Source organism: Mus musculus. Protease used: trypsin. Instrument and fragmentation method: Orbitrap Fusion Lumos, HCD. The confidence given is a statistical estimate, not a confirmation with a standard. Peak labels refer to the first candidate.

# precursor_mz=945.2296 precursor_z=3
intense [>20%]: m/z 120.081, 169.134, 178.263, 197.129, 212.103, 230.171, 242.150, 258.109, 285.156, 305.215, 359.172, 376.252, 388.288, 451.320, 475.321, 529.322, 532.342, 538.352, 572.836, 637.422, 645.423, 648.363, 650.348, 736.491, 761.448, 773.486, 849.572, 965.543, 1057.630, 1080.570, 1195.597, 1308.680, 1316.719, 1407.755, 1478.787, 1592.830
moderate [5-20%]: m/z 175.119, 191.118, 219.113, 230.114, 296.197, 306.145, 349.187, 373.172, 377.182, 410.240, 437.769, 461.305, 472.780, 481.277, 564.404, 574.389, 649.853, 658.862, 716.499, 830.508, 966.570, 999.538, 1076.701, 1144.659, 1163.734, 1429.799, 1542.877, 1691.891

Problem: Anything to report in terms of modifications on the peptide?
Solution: Yes, the peptide has a TMTpro tag on the N-terminus and a TMTpro tag on K23.

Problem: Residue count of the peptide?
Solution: It has 23 residues.

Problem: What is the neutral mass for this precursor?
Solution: 2832.667 Da, obtained as 3 × (m/z − 1.00728).

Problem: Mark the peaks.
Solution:
- y1, 451.320
- y2, 538.352
- y3, 637.422
- y4, 736.491
- y5, 849.572
- y8, 1076.701
- y9, 1163.734
- b1, 376.252
- b2, 475.321
- b3, 532.342
- b4, 645.423
- b5, 773.486
- b6, 830.508
- b8, 1057.630
- b9, 1144.659
- b11, 1316.719
- b12, 1429.799
- b13, 1542.877
- GNL internal, 285.156
- LSGD internal, 373.172
- intact tag, 305.215

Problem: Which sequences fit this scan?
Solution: (tmtpro)-AVGIQGNLSGDLLQSGGLLVVSK(tmtpro), almost certain, 99%

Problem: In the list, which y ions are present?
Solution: y1, y2, y3, y4, y5, y8 and y9.

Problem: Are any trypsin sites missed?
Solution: It has none.

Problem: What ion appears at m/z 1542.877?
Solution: The peak at m/z 1542.877 is assigned to b13, which represents the first 13 residues (AVGIQGNLSGDLL), charge 1+.